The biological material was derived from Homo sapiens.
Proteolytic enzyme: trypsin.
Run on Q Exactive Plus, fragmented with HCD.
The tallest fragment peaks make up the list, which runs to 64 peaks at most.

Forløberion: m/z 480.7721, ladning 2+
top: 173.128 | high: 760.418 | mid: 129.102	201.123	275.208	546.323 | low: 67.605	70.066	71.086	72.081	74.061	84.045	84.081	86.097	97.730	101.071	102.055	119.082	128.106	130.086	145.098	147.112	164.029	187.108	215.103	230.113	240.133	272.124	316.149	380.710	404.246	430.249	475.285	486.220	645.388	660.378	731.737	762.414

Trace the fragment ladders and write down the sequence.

The 2+ precursor at m/z 480.7721 corresponds to a neutral mass of 959.530 Da.

Starting from water plus a proton (19.018), the y series reads from the C-terminus:
y1 147.112: +128.094 = K
y2 275.208: +128.096 = K
y3 404.246: +129.038 = E
y4 475.285: +71.039 = A
y5 546.323: +71.038 = A
y6 645.388: +99.065 = V
y7 760.418: +115.030 = D
The gap from the last y ion to the whole peptide (MH+) is 200.12, which corresponds to possibly L/I + S, or T + V (order not shown)

From a start of one proton (1.007), the b ions read from the N-terminal end:
b2 201.123: +200.116 = possibly L/I + S, or T + V (order not shown)
b3 316.149: +115.026 = D

So far the sequence reads {200.116}DVAAEKK, with masses in place of the unread parts.

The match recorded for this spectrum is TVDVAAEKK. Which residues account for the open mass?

TV accounts for the 200.116 gap (calc. 200.116).
Its calculated mass is 959.529 Da, and the precursor gives 959.530.

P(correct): 0.99
Annotation:
147.112,y1
275.208,y2
404.246,y3
475.285,y4
546.323,y5
645.388,y6
760.418,y7
380.710,y7(2+)
430.249,y8(2+)
201.123,b2
316.149,b3
129.102,y1-H2O
130.086,y1-NH3
74.061,a1
173.128,a2
187.108,int. VD-CO
215.103,int. VD
272.124,int. AAE
72.081,immonium V
84.045,immonium E-H2O
84.081,immonium K-NH3
102.055,immonium E